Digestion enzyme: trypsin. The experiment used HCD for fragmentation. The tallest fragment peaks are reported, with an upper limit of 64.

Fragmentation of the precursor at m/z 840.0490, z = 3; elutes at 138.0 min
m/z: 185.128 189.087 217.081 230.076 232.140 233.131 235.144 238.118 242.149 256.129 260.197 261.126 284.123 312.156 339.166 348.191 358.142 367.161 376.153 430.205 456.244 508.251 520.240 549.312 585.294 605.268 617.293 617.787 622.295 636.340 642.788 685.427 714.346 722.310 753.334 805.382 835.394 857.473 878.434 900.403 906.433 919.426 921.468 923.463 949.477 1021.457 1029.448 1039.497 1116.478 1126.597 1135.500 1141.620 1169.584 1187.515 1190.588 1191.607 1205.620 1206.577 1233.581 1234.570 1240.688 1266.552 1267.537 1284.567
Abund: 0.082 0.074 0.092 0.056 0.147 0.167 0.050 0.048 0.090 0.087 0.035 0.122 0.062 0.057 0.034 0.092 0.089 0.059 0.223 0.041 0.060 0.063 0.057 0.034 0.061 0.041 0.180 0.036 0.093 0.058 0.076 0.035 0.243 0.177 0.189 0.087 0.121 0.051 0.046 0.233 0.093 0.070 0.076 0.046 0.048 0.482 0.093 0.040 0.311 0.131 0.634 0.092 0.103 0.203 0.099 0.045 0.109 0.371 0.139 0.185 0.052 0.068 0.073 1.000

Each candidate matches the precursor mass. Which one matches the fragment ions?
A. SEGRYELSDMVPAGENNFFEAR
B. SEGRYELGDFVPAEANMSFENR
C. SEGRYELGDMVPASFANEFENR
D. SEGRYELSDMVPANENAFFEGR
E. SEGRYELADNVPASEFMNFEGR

Best fit: E
Matched ions (b and y): 5 for A, 4 for B, 4 for C, 7 for D and 19 for E.

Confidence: very strong
Peaks accounted for:
y2 +GR: 232.140
y4 +FE: 508.251
y5 +N: 622.295
y6 +M: 753.334
y7 +F: 900.403
y8 +E: 1029.448
y9 +S: 1116.478
y10 +A: 1187.515
y11 +P: 1284.567
y11^2: 642.788
b2 +SE: 217.081
b4 +GR: 430.205
b6 +YE: 722.310
b7 +L: 835.394
b8 +A: 906.433
b9 +D: 1021.457
b10 +N: 1135.500
b11 +V: 1234.570
b11^2: 617.787
y5-NH3: 605.268
y11-H2O: 1266.552
y11-NH3: 1267.537
a2: 189.087
a8: 878.434
a11: 1206.577
int(LA): 185.128
int(DN): 230.076
int(PAS-H2O): 238.118
int(PAS): 256.129
Probable co-eluting peptide: M(ox)IDVGGGIGDISAAM(ox)LK/2 at m/z 840.42, with y2 260.197, b2 261.126, b3 376.153, y6 636.340, y9 921.468, y13 1205.620